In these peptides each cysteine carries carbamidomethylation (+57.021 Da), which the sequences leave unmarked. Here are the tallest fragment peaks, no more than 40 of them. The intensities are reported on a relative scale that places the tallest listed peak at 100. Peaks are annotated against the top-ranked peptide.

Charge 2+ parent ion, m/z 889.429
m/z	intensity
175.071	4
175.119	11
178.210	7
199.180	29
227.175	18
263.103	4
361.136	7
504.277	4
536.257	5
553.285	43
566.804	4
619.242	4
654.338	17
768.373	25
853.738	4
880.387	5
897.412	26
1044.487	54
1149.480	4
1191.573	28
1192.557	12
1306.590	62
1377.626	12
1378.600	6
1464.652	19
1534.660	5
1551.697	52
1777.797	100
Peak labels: y1 +R at 175.119, y5 at 553.285, y6 +T at 654.338, y7 +N at 768.373, y8 +E at 897.412, y9 +F at 1044.487, y10 +F at 1191.573, y11 +D at 1306.590, y12 +A at 1377.626, y13 +S at 1464.652, y14 +S at 1551.697, b2 +LL at 227.175, y5-NH3 at 536.257, y8-NH3 at 880.387, y14-NH3 at 1534.660, a2 at 199.180, internal-SS at 175.071, internal-DF at 263.103, internal-SSAD at 361.136
Leading candidate: LLSSADFFENTPGSHR
Estimated confidence: confident
Chemical formula: C78H116N22O26
Monoisotopic mass: 1776.8431 Da
Intensity explained: 75%
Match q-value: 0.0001
Source protein: Kynurenine formamidase isoform X1 (LOC113492551, A0A7E5VC34)
Position in protein: 205-220
Protein's organism: Trichoplusia ni
Precursor neutral mass: 1776.843 Da
Stretches of unproven order: P12-H15

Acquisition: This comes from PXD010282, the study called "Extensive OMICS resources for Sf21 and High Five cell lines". Species in the dataset: Spodoptera frugiperda and Trichoplusia ni. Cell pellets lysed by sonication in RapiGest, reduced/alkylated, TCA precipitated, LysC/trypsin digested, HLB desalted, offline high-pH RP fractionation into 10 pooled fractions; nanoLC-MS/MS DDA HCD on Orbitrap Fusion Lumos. Experimental condition: strain: High Five; material: cells; extract: tryptic peptides, high pH reversed-phase prefractionated; method: MaxQuant Andromeda peak list, HCD FTMS. The protease used was trypsin. Charge deconvolution was applied to those fragments whose charge was readable.